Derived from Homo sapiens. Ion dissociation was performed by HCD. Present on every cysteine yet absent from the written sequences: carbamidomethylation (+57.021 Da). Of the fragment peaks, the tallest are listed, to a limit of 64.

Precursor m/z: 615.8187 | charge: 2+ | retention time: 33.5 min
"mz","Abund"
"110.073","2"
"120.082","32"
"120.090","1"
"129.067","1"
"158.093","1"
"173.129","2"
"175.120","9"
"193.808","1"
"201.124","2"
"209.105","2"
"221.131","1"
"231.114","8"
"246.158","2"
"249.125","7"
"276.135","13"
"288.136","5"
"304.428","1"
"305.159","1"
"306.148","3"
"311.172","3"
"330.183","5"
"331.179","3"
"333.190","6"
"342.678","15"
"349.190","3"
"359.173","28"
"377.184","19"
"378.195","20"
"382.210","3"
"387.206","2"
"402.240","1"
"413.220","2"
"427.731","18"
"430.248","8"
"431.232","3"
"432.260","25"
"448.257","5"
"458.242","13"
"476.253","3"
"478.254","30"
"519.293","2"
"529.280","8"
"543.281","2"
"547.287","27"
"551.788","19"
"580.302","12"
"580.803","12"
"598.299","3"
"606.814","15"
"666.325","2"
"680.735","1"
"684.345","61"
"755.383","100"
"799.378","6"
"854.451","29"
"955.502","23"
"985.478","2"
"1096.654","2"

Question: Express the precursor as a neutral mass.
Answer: The m/z less the proton mass (1.00728), all multiplied by 2, is 1229.623 Da.

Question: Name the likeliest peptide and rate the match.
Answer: AGFTVAHDVSAR 99%

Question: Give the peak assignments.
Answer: 175.12 (y1), 246.16 (y2), 333.19 (y3), 432.26 (y4), 755.38 (y7), 378.20 (y7^2+), 854.45 (y8), 427.73 (y8^2+), 955.50 (y9), 478.25 (y9^2+), 551.79 (y10^2+), 580.30 (y11^2+), 129.07 (b2), 276.14 (b3), 377.18 (b4), 476.25 (b5), 547.29 (b6), 684.35 (b7), 342.68 (b7^2+), 799.38 (b8), 985.48 (b10), 158.09 (y1-NH3), 359.17 (b4-H2O), 458.24 (b5-H2O), 529.28 (b6-H2O), 349.19 (a4), 448.26 (a5), 519.29 (a6), 606.81 (precursor-H2O^2+), 173.13 (int(TV-CO)), 201.12 (int(TV)), 209.11 (int(AH)), 221.13 (int(FT-CO)), 231.11 (int(FT-H2O)), 249.13 (int(FT)), 288.14 (int(GFT-H2O)), 306.15 (int(GFT)), 110.07 (imm. H), 120.08 (imm. F), 580.80 (y11^2+ iso1)

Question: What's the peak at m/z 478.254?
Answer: You are looking at y9^2+ at m/z 478.254, which corresponds to the last 9 residues (TVAHDVSAR), charge 2+.

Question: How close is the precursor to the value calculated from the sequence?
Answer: The calculated m/z equals 615.8149; accordingly, the error equals +6.1 ppm.

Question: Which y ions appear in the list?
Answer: y1, y2, y3, y4, y7, y8, y9, y10 and y11.